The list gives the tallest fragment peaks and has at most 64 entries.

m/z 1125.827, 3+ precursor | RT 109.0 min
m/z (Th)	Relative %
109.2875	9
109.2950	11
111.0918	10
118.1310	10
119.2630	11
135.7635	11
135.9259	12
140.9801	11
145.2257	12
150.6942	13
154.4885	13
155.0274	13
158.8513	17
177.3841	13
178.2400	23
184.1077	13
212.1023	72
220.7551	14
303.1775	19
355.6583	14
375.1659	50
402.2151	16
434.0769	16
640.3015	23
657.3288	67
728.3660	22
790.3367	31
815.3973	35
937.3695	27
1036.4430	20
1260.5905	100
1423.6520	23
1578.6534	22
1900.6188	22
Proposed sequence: [+229.1629]-DGPMC[+57.0215]M[+15.9949]VDNQGGAPNYYPNSFSAPQEQR
Match confidence: 85%
Other contenders: something else (15%)
Mods: a TMT 6/10/11-plex tag on the N-terminus, carbamidomethylation on C5 and oxidation on M6
Formula: C139[13C]4H212N39[15N]O49S3
Theoretical neutral mass: 3374.4594 Da
Bonds covered: 11 of 27
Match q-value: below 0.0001
Source protein: Catalase (CAT, A0ABI7Z787)
Protein positions: 439-466
Protein's organism: Felis catus
Precursor neutral mass: 3374.459 Da
Fragment ions: 184.1077 -> int. PN-CO, 212.1023 -> int. PN, 303.1775 -> y2, 375.1659 -> int. PNY, 402.2151 -> b2, 640.3015 -> y5-NH3, 657.3288 -> y5, 728.3660 -> y6, 790.3367 -> b5, 815.3973 -> y7, 937.3695 -> b6, 1036.4430 -> b7, 1260.5905 -> y11, 1423.6520 -> y12, 1578.6534 -> b13

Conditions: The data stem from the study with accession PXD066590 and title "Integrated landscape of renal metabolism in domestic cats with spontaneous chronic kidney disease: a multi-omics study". Species of origin: Felis catus. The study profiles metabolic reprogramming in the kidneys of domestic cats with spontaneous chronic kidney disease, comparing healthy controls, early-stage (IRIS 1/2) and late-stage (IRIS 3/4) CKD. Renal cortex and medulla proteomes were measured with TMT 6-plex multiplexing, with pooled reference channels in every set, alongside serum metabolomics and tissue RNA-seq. Conditions of this sample: material: kidney cortex. The digest was prepared with trypsin. The mass spectrometer was Orbitrap Fusion Lumos.